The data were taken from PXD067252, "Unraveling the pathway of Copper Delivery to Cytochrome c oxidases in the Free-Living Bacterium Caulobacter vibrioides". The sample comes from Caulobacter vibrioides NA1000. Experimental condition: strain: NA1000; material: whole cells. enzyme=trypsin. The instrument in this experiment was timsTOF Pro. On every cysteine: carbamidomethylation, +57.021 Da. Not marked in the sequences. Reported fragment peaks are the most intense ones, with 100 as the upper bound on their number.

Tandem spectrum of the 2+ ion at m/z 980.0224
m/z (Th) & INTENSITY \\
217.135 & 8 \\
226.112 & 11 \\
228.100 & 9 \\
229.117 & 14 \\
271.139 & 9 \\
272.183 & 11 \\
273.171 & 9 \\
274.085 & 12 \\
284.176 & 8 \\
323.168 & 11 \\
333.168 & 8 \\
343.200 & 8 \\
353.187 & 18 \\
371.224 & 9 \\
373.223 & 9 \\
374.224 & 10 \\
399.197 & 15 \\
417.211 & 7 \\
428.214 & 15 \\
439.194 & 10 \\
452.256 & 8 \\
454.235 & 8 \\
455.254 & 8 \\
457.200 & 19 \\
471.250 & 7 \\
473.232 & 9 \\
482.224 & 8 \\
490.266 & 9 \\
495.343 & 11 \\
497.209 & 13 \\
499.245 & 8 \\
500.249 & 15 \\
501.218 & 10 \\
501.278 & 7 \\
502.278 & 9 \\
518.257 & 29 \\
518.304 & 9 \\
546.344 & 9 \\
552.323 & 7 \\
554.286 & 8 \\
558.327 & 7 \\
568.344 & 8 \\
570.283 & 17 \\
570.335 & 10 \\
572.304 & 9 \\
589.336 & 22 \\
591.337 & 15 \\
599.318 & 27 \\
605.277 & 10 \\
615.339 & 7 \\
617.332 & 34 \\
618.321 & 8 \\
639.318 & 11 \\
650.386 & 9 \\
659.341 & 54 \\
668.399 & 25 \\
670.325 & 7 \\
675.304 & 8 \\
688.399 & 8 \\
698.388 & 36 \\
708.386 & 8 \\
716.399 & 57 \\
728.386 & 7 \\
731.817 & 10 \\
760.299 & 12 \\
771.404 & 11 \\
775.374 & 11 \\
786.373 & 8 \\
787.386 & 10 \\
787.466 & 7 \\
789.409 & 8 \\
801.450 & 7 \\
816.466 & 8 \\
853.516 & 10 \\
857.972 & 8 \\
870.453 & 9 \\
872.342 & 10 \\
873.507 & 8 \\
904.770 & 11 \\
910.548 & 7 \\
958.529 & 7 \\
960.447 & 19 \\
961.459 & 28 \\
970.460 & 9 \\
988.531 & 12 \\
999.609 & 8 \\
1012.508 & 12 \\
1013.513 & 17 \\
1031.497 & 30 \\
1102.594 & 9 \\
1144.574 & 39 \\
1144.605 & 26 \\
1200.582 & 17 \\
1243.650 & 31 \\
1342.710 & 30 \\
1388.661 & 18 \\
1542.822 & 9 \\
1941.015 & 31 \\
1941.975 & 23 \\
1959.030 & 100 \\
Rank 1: FPTATVVVLAWDGTQTPR - 0.99
Modifications: none | Monoisotopic mass: 1958.0262 Da | Matched intensity: 43% | Bond coverage: 11 of 17 | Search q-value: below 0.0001 | Protein: Phosphohistidine phosphatase SixA (sixA, A0A0H3C5R5) | Residues: 137-154 | Observed mass: 1958.030 Da | Residues whose order the peaks leave open: F1-P2, T3-A4, W11-D12, G13-T14, T16-R18
Peak annotations:
a2	217.135
y3	373.223
b4-H2O	399.197
b4	417.211
int. TQTP	428.214
a5	490.266
b5-H2O	500.249
y4	501.278
b5	518.257
a6	589.336
b6-H2O	599.318
b6	617.332
y6	659.341
a7	688.399
b7-H2O	698.388
b7	716.399
y16 2+	857.972
b9-H2O	910.548
y8	960.447
y9	1031.497
y10	1144.574
y11	1243.650
y12	1342.710
y14	1542.822
parent	1959.030